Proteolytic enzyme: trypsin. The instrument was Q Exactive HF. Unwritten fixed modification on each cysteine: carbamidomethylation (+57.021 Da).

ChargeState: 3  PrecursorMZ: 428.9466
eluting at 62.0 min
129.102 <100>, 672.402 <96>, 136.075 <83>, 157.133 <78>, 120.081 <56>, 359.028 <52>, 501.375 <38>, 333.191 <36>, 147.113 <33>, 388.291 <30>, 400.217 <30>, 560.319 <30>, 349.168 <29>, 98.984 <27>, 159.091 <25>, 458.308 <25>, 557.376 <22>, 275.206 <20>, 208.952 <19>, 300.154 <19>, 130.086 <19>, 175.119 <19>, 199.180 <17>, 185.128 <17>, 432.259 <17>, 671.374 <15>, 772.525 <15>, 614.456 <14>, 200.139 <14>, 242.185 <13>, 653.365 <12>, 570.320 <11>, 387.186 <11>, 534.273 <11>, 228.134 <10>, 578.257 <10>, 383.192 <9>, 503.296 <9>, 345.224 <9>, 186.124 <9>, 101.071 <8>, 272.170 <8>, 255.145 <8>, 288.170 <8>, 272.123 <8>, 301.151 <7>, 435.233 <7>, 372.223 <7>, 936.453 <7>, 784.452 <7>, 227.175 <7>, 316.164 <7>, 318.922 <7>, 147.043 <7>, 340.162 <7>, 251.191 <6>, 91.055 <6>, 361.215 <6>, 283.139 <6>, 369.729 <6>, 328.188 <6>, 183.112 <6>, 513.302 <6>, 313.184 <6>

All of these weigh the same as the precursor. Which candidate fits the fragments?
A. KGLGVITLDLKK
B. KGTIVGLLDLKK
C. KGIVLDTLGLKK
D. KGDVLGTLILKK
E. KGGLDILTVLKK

It's D: KGDVLGTLILKK. Matched b and y ions stand at 4 for A, 4 for B, 4 for C, 14 for D and 4 for E.

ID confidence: secure, 99%
Interpreted peaks: 147.11 is y1 +K, 275.21 is y2 +K, 388.29 is y3 +L, 501.38 is y4 +I, 251.19 is y4^2, 614.46 is y5 +L, 772.53 is y7 +GT, 186.12 is b2 +KG, 301.15 is b3 +D, 400.22 is b4 +V, 513.30 is b5 +L, 570.32 is b6 +G, 671.37 is b7 +T, 784.45 is b8 +L, 129.10 is y1-H2O, 130.09 is y1-NH3, 283.14 is b3-H2O, 383.19 is b4-NH3, 653.37 is b7-H2O, 372.22 is a4, 272.12 is int GDV, 328.19 is int DVL